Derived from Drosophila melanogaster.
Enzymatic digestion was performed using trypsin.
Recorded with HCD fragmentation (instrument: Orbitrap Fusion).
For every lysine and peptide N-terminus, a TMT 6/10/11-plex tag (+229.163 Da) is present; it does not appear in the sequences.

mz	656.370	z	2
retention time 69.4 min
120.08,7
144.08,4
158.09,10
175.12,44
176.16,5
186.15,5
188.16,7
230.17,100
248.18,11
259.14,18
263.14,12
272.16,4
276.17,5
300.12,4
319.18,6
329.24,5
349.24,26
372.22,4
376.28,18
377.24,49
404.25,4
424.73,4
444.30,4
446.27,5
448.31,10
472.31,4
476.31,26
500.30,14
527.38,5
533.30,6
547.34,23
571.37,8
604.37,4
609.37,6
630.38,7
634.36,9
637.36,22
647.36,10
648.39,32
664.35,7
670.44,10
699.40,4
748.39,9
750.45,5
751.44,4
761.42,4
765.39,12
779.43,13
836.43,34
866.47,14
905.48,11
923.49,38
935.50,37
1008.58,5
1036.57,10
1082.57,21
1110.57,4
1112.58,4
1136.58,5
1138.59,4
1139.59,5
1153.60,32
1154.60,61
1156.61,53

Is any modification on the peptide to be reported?
Negative.

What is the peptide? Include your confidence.
FVATMSGLTR
Match probability: 0.99

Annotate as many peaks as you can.
175.12 y1+ | 276.17 y2+ | 446.27 y4+ | 533.30 y5+ | 664.35 y6+ | 765.39 y7+ | 836.43 y8+ | 935.50 y9+ | 377.24 b1+ | 476.31 b2+ | 547.34 b3+ | 648.39 b4+ | 779.43 b5+ | 866.47 b6+ | 923.49 b7+ | 1036.57 b8+ | 158.09 y1-NH3+ | 259.14 y2-NH3+ | 372.22 y3-NH3+ | 630.38 b4-H2O+ | 761.42 b5-H2O+ | 905.48 b7-H2O+ | 349.24 a1+ | 448.31 a2+ | 751.44 a5+ | 1008.58 a8+ | 647.36 precursor-H2O++ | 272.16 internal VAT | 120.08 imm. F | 230.17 intact tag

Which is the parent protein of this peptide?
Ca[2+] channel Muscle-specific alpha2/delta subunit, isoform A (Ca-Ma2d, Q8IP22), residues 814 to 823.